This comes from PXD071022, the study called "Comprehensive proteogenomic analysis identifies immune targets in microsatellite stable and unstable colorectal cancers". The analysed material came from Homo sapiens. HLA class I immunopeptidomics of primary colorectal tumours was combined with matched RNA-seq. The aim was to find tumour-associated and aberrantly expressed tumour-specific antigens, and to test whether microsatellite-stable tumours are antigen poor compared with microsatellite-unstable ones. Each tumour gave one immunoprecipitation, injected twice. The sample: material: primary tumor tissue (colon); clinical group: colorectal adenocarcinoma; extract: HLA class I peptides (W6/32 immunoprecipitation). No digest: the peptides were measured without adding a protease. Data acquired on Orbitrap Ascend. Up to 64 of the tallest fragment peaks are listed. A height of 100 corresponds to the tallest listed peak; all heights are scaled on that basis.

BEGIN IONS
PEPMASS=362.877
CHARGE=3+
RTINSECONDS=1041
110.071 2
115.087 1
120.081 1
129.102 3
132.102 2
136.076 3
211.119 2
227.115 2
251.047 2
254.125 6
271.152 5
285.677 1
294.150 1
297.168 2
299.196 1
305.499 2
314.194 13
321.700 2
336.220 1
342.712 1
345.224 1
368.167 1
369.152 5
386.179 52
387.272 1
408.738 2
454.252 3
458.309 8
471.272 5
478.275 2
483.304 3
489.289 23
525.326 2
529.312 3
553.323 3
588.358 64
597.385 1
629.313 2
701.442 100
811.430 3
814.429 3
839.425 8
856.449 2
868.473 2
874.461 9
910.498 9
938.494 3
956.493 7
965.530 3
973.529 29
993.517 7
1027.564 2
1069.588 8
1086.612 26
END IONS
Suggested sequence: NRDSRARVL
Conf.: 99%
Other candidates: nothing close
Mods: none; Chemical formula: C43H79N19O14; Calculated mass: 1085.6054 Da; Share of listed intensity explained: 50%; Bonds covered: 6 of 8; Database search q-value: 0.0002; Protein match: Transcription termination factor 2 (TTF2, Q9UNY4); Location: 678-686; Protein's organism: Homo sapiens; Observed mass: 1085.609 Da
Annotation: {"y1": 132.10, "b2-17": 254.13, "b2": 271.15, "y5-17^2": 299.20, "y6-17^2": 342.71, "b3-18": 368.17, "b3-17": 369.15, "b3": 386.18, "y3": 387.27, "y7^2": 408.74, "y4": 458.31, "y8-17^2": 478.28, "y5-17": 597.39, "b5": 629.31, "y6": 701.44, "b7-17": 839.43, "b7": 856.45, "b8-17": 938.49, "prec": 1086.61}